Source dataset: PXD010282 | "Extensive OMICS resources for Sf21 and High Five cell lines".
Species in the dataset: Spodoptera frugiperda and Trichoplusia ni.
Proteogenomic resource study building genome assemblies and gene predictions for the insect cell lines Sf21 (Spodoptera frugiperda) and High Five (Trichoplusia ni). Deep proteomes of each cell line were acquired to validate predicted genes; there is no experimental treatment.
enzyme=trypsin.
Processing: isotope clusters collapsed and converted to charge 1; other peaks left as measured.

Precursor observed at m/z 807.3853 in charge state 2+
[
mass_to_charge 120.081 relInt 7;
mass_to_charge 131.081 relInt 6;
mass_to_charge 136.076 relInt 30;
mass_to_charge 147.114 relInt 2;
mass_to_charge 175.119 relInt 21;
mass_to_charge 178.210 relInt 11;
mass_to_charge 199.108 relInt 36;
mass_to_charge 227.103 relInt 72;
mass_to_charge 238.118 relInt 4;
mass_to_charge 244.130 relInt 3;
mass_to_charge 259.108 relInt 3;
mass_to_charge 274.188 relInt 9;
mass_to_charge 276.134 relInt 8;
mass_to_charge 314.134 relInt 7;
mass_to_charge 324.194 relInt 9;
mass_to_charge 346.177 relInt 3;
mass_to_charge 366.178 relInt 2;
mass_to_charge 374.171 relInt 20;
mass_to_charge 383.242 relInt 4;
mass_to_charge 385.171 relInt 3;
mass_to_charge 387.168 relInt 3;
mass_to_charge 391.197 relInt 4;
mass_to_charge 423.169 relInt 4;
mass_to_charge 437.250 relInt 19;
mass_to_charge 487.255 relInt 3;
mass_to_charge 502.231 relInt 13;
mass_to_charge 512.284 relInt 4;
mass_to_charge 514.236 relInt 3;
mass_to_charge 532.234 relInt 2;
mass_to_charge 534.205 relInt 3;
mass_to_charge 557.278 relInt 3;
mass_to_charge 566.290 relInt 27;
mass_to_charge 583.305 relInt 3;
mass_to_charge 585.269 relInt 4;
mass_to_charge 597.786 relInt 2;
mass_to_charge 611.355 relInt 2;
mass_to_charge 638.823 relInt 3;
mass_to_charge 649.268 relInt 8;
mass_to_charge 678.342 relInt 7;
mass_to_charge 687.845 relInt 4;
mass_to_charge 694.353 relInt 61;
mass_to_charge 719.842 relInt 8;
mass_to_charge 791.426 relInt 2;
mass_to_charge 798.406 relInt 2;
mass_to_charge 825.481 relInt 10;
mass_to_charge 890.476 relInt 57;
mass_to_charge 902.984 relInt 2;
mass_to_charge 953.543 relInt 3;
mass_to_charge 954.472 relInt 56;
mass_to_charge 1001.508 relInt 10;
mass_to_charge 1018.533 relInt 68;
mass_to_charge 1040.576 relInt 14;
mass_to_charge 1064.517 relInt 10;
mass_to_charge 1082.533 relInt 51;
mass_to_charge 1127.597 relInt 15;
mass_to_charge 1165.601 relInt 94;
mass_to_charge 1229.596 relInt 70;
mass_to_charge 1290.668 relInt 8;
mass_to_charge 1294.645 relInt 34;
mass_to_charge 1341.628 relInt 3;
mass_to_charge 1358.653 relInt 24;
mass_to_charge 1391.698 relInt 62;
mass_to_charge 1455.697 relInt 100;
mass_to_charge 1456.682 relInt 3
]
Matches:
#1 ASPEFQM(ox)IQEYVR (prob. 99%)
PTMs: oxidation on M7; Formula: C71H108N18O23S; Matched intensity: 87%; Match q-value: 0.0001; Source protein: Poly [ADP-ribose] polymerase (LOC113495048, A0A7E5VMM1); Protein positions: 798-810; Organism: Trichoplusia ni
Fragment matches:
[
mass_to_charge 120.081 relInt 7 id imm(F);
mass_to_charge 131.081 relInt 6 id a_2;
mass_to_charge 136.076 relInt 30 id imm(Y);
mass_to_charge 147.114 relInt 2 id ?;
mass_to_charge 175.119 relInt 21 id y_1;
mass_to_charge 178.210 relInt 11 id ?;
mass_to_charge 199.108 relInt 36 id int PE-28;
mass_to_charge 227.103 relInt 72 id int PE;
mass_to_charge 238.118 relInt 4 id b_3-18;
mass_to_charge 244.130 relInt 3 id ?;
mass_to_charge 259.108 relInt 3 id ?;
mass_to_charge 274.188 relInt 9 id y_2;
mass_to_charge 276.134 relInt 8 id int FQ;
mass_to_charge 314.134 relInt 7 id int SPE;
mass_to_charge 324.194 relInt 9 id ?;
mass_to_charge 346.177 relInt 3 id ?;
mass_to_charge 366.178 relInt 2 id ?;
mass_to_charge 374.171 relInt 20 id int PEF;
mass_to_charge 383.242 relInt 4 id ?;
mass_to_charge 385.171 relInt 3 id b_4;
mass_to_charge 387.168 relInt 3 id ?;
mass_to_charge 391.197 relInt 4 id ?;
mass_to_charge 423.169 relInt 4 id int FQM(ox);
mass_to_charge 437.250 relInt 19 id y_3;
mass_to_charge 487.255 relInt 3 id ?;
mass_to_charge 502.231 relInt 13 id int PEFQ;
mass_to_charge 512.284 relInt 4 id ?;
mass_to_charge 514.236 relInt 3 id b_5-18;
mass_to_charge 532.234 relInt 2 id b_5;
mass_to_charge 534.205 relInt 3 id ?;
mass_to_charge 557.278 relInt 3 id ?;
mass_to_charge 566.290 relInt 27 id y_4;
mass_to_charge 583.305 relInt 3 id ?;
mass_to_charge 585.269 relInt 4 id ?;
mass_to_charge 597.786 relInt 2 id ?;
mass_to_charge 611.355 relInt 2 id ?;
mass_to_charge 638.823 relInt 3 id ?;
mass_to_charge 649.268 relInt 8 id int PEFQM(ox);
mass_to_charge 678.342 relInt 7 id ?;
mass_to_charge 687.845 relInt 4 id ?;
mass_to_charge 694.353 relInt 61 id y_5;
mass_to_charge 719.842 relInt 8 id y_11-17^2;
mass_to_charge 791.426 relInt 2 id ?;
mass_to_charge 798.406 relInt 2 id ?;
mass_to_charge 825.481 relInt 10 id ?;
mass_to_charge 890.476 relInt 57 id y_7-64;
mass_to_charge 902.984 relInt 2 id ?;
mass_to_charge 953.543 relInt 3 id ?;
mass_to_charge 954.472 relInt 56 id y_7;
mass_to_charge 1001.508 relInt 10 id ?;
mass_to_charge 1018.533 relInt 68 id y_8-64;
mass_to_charge 1040.576 relInt 14 id ?;
mass_to_charge 1064.517 relInt 10 id y_8-18;
mass_to_charge 1082.533 relInt 51 id y_8;
mass_to_charge 1127.597 relInt 15 id ?;
mass_to_charge 1165.601 relInt 94 id y_9-64;
mass_to_charge 1229.596 relInt 70 id y_9;
mass_to_charge 1290.668 relInt 8 id ?;
mass_to_charge 1294.645 relInt 34 id y_10-64;
mass_to_charge 1341.628 relInt 3 id y_10-17;
mass_to_charge 1358.653 relInt 24 id y_10;
mass_to_charge 1391.698 relInt 62 id y_11-64;
mass_to_charge 1455.697 relInt 100 id y_11;
mass_to_charge 1456.682 relInt 3 id ?
]